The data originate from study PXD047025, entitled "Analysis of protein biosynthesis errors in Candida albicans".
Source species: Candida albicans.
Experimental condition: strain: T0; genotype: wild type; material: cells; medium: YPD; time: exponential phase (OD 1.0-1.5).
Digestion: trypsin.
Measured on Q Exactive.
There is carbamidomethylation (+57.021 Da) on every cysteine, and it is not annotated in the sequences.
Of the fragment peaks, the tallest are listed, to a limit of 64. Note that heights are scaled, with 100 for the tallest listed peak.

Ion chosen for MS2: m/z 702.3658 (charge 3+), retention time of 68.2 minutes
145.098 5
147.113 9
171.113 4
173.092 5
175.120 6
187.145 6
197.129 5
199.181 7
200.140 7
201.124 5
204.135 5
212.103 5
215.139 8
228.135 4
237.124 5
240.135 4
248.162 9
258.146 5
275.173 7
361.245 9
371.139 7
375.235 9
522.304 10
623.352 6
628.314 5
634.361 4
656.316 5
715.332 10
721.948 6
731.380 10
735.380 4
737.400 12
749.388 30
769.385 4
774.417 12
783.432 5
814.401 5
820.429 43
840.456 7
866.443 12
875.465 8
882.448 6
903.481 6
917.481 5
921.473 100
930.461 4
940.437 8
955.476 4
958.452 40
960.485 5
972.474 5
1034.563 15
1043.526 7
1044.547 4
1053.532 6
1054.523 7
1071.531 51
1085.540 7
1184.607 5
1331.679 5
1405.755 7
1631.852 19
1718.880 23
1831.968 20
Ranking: {"LKDENDVSGLITAS[+27.9949]CLLTK": 0.90}
PTMs: formylation on S14
Calculated mass: 2104.0722 Da
Matched intensity: 60%
Backbone bonds with an ion: 11 of 18
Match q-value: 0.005
Fragment matches: 147.113 = y1, 248.162 = y2, 361.245 = y3, 634.361 = y5, 749.388 = y6, 820.429 = y7, 921.473 = y8, 1034.563 = y9, 715.332 = b6, 814.401 = b7, 958.452 = b9, 1071.531 = b10, 1184.607 = b11, 731.380 = y6-H2O, 866.443 = y16-NH3++, 940.437 = b9-H2O, 1053.532 = b10-H2O, 1054.523 = b10-NH3, 930.461 = a9, 145.098 = int(TA-CO), 171.113 = int(GL), 173.092 = int(TA), 187.145 = int(IT-CO), 197.129 = int(IT-H2O), 215.139 = int(IT), 240.135 = int(SGL-H2O), 258.146 = int(SGL)